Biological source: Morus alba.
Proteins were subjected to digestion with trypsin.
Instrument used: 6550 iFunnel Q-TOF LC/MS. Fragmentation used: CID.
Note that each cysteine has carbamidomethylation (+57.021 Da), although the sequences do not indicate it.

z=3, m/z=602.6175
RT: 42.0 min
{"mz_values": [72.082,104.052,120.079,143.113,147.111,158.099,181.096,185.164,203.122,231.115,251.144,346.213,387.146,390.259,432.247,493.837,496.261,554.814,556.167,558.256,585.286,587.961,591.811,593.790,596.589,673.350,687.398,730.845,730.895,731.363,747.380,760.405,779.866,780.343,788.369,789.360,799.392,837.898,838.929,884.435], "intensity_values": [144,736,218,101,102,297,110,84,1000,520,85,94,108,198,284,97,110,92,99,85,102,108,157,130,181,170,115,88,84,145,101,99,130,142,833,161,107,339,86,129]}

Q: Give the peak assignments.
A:
m/z 147.11: y1 +K
m/z 432.25: y4 +SPT
m/z 747.38: y7 +LSD
m/z 884.44: y8 +H
m/z 591.81: y11^2 +AQV
m/z 673.35: y12^2 +Y
m/z 730.85: y13^2 +D
m/z 788.37: y14^2 +D
m/z 837.90: y15^2 +V
m/z 231.12: b2 +MV
m/z 779.87: y14-NH3^2
m/z 203.12: a2
m/z 387.15: int. SDSP
m/z 72.08: imm V
m/z 104.05: imm M

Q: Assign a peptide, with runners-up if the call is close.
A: MVDDYAQVHLSDSPTK
Est. probability: 0.99

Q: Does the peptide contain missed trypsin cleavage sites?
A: Count: 0.